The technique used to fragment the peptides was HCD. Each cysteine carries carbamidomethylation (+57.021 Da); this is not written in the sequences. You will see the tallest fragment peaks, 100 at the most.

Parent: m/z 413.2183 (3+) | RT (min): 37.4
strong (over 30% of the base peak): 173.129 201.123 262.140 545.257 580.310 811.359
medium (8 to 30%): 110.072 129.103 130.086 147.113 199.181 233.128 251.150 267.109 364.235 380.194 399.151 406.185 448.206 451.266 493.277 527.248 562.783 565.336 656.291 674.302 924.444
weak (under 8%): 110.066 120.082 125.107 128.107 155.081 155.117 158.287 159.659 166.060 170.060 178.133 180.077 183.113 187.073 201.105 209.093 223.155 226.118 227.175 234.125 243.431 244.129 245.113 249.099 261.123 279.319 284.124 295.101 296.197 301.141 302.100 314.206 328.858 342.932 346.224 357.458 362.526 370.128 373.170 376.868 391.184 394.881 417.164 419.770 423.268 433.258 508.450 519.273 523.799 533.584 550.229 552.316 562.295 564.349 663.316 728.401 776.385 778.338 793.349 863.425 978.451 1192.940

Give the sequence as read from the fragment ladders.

Precursor m/z 413.2183 at 3+ works out to 1236.633 Da neutral mass.

y ions, from the C-terminus, starting at water plus a proton (19.018):
y1 147.113: +128.095 = K
y2 262.140: +115.027 = D
y3 391.184: +129.044 = E
y4 448.206: +57.022 = G
y5 545.257: +97.051 = P
y6 674.302: +129.045 = E
y7 811.359: +137.057 = H
y8 924.444: +113.085 = L/I
From the final y ion to the full peptide (MH+): 313.20 = an unresolved gap

b series, read from the N-terminus, beginning at a proton (1.007):
b2 201.123: +200.116 = a gap consistent with L/I + S, or T + V
b3 314.206: +113.083 = L/I
b5 564.349: +250.143 = a gap consistent with H + L/I

So far the sequence reads [gap 200.116]LLHEPGEDK, with masses in place of the unread parts. Each L may be isoleucine.

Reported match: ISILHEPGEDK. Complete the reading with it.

200.116 Da is IS, whose residues add up to 200.116.
Whole peptide: calculated 1236.635 Da, measured 1236.633.

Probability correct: 99%
Fragment assignments:
m/z 110.072: imm H
m/z 129.103: y1-H2O
m/z 130.086: y1-NH3
m/z 147.113: y1
m/z 155.081: int PG
m/z 173.129: a2
m/z 183.113: b2-H2O
m/z 187.073: int GE
m/z 199.181: int IL-CO
m/z 201.123: b2
m/z 223.155: int LH-CO
m/z 227.175: int IL
m/z 244.129: y2-H2O
m/z 245.113: y2-NH3
m/z 249.099: int HE-H2O
m/z 251.150: int LH
m/z 262.140: y2
m/z 267.109: int HE
m/z 284.124: int EPG
m/z 296.197: b3-H2O
m/z 302.100: int GED
m/z 314.206: b3
m/z 364.235: int ILH
m/z 373.170: y3-H2O
m/z 380.194: int LHE
m/z 391.184: y3
m/z 399.151: int PGED
m/z 406.185: y7²⁺
m/z 448.206: y4
m/z 451.266: int SILH
m/z 493.277: int ILHE
m/z 519.273: y9²⁺
m/z 527.248: y5-H2O
m/z 545.257: y5
m/z 562.783: y10²⁺
m/z 564.349: b5
m/z 656.291: y6-H2O
m/z 674.302: y6
m/z 793.349: y7-H2O
m/z 811.359: y7
m/z 924.444: y8